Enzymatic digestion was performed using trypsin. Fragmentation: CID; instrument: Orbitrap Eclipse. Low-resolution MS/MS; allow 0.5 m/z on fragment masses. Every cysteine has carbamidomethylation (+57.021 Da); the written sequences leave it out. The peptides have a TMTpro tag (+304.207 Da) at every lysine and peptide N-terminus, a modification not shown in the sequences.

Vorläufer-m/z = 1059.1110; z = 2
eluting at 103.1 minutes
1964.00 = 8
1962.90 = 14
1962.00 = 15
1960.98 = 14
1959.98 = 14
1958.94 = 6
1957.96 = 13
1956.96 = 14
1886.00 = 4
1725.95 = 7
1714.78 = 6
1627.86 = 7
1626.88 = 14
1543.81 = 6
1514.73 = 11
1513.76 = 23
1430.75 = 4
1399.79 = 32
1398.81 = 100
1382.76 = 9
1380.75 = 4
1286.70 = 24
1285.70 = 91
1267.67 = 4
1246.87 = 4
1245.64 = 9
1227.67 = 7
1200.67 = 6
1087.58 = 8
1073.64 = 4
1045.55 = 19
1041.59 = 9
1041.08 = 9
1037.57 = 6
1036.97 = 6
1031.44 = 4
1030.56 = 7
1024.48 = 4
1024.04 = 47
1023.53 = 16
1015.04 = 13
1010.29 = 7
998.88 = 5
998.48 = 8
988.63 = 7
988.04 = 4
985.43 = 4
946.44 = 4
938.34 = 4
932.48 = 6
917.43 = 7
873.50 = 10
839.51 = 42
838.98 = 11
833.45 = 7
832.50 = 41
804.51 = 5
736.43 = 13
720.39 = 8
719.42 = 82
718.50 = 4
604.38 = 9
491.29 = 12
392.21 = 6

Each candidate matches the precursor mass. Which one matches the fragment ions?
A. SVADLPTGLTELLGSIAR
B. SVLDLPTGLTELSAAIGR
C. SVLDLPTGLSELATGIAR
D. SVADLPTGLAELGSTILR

Best fit: B
Matched b and y ions: 6 for A, 17 for B, 14 for C and 6 for D.

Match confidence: 99%
Annotated peaks: 917.43 = y9; 1285.70 = y13; 1398.81 = y14; 1513.76 = y15; 1626.88 = y16; 1725.95 = y17; 392.21 = b1; 491.29 = b2; 604.38 = b3; 719.42 = b4; 832.50 = b5; 1200.67 = b9; 1430.75 = b11; 1543.81 = b12; 1886.00 = b16; 1267.67 = y13-H2O; 1380.75 = y14-H2O; 804.51 = a5; 1087.58 = b8 or y11; 720.39 = b4 isotope; 833.45 = b5 isotope; 1286.70 = y13 isotope; 1399.79 = y14 isotope; 1514.73 = y15 isotope; 1627.86 = y16 isotope